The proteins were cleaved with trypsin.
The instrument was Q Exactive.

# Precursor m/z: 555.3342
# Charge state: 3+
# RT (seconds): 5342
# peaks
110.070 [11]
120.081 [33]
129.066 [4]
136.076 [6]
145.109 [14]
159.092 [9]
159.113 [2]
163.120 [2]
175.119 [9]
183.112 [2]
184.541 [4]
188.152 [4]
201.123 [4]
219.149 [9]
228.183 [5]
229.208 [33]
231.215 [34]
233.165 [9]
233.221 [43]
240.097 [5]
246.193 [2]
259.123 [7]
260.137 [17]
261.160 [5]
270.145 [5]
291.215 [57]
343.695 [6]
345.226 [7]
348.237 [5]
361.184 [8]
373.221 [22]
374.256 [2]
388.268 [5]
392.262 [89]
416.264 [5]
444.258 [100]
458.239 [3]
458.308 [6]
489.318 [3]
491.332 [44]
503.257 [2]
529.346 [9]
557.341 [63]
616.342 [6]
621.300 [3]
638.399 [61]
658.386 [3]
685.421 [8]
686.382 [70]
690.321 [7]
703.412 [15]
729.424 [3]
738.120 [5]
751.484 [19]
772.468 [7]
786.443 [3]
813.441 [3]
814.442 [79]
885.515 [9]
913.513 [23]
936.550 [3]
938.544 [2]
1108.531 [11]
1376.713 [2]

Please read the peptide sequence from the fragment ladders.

The uncharged mass of the precursor at m/z 555.3342 (3+) is 1662.981 Da.

We read the y series from the C-terminus, starting from water plus a proton (19.018):
y1 291.215: +272.197 = K(+144.10)
y2 392.262: +101.047 = T
y3 491.332: +99.070 = V
y4 638.399: +147.067 = F
y5 751.484: +113.085 = L/I
Final y -> MH+: 912.50 = a stretch that the mass alone does not identify

Start at 1.007 (a proton) and follow the b series from the N-terminus:
b1 260.137: +259.130 = perhaps D, after taking off the terminal +144.10
b2 373.221: +113.084 = L/I
b3 444.258: +71.037 = A
b4 557.341: +113.083 = L/I
b5 686.382: +129.041 = E
b6 814.442: +128.060 = Q
b7 913.513: +99.071 = V

These steps get as far as {259.130}LALEQVLFVTK[+144.1021], leaving the gaps open. Mass does not tell L from I, so L stands for either.

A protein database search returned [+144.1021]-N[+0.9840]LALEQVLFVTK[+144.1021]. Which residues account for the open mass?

- [+144.1021]-N[+0.9840]: calculated 259.129, observed 259.130
Its calculated mass is 1662.980 Da, and the precursor gives 1662.981.

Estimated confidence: very strong, 99%
Interpreted peaks: 291.215 -> y1 | 392.262 -> y2 | 491.332 -> y3 | 638.399 -> y4 | 751.484 -> y5 | 260.137 -> b1 | 373.221 -> b2 | 444.258 -> b3 | 557.341 -> b4 | 686.382 -> b5 | 814.442 -> b6 | 913.513 -> b7 | 374.256 -> y2-H2O | 345.226 -> a2 | 416.264 -> a3 | 529.346 -> a4 | 658.386 -> a5 | 786.443 -> a6 | 885.515 -> a7 | 183.112 -> int VT-H2O | 201.123 -> int VT | 233.165 -> int LF-CO | 261.160 -> int LF | 120.081 -> Imm-F | 145.109 -> cleaved tag